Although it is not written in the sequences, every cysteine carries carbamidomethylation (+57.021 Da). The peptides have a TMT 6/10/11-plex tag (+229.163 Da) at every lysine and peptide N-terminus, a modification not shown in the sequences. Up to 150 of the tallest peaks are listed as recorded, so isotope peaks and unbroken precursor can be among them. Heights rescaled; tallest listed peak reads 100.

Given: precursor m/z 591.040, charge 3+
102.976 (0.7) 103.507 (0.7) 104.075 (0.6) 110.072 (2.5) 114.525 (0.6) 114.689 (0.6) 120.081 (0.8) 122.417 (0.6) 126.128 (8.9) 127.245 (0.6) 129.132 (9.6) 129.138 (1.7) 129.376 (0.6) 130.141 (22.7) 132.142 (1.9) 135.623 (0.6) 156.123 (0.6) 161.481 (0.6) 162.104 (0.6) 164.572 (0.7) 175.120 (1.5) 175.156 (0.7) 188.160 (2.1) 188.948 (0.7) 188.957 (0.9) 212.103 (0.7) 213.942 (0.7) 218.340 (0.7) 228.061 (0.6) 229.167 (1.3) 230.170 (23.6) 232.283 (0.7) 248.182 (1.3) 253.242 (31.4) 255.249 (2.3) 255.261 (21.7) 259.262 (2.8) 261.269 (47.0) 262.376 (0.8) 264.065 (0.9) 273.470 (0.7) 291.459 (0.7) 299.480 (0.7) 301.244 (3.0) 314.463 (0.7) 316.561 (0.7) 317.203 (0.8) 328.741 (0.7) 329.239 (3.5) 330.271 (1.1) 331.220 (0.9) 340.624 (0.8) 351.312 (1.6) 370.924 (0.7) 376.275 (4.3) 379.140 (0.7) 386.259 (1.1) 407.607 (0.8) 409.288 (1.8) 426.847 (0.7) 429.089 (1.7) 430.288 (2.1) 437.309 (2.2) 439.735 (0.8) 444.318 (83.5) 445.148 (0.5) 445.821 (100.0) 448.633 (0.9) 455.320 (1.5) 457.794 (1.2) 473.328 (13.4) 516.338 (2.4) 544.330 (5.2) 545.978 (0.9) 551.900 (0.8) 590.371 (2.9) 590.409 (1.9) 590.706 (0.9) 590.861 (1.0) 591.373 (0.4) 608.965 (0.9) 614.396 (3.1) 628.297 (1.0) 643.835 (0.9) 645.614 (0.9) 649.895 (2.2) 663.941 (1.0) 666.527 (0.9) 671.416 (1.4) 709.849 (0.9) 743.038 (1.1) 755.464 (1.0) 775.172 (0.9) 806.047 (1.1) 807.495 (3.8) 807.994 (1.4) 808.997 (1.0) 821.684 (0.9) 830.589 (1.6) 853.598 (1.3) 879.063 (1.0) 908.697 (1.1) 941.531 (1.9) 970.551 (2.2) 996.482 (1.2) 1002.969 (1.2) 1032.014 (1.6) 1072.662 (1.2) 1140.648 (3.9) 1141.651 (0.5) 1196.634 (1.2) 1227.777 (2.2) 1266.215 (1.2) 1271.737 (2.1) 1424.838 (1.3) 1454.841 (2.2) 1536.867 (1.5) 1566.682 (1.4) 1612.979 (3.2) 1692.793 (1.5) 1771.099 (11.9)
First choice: VTNPNSVKPK, 90%
Chemical formula: C71[13C]12H142N17[15N]3O21; Theoretical neutral mass: 1770.0972 Da; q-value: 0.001
Fragment annotation: 230.170 (whole tag) | 130.141 (tag reporter) | 473.328 (y2) | 1771.099 (p) | 129.132 (tag reporter) | 126.128 (tag reporter) | 544.330 (b3) | 376.275 (y1) | 329.239 (b1) | 614.396 (y7²⁺) | 301.244 (a1) | 516.338 (a3) | 1227.777 (y7) | 649.895 (b8²⁺) | 430.288 (b2) | 941.531 (b7) | 129.138 (tag reporter) | 830.589 (y3) | 455.320 (y2-H2O) | 671.416 (y8²⁺)

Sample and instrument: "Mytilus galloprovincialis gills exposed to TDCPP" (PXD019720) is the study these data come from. Species: Mytilus galloprovincialis. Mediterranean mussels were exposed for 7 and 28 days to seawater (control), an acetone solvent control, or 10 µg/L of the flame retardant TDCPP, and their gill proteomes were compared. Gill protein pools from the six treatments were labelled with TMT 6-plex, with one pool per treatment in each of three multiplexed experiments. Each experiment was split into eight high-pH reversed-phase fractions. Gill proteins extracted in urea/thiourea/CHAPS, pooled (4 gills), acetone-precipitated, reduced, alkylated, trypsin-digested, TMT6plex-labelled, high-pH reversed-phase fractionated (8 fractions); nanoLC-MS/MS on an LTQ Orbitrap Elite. Proteins were cut into peptides with trypsin. Acquisition was done on LTQ Orbitrap Elite.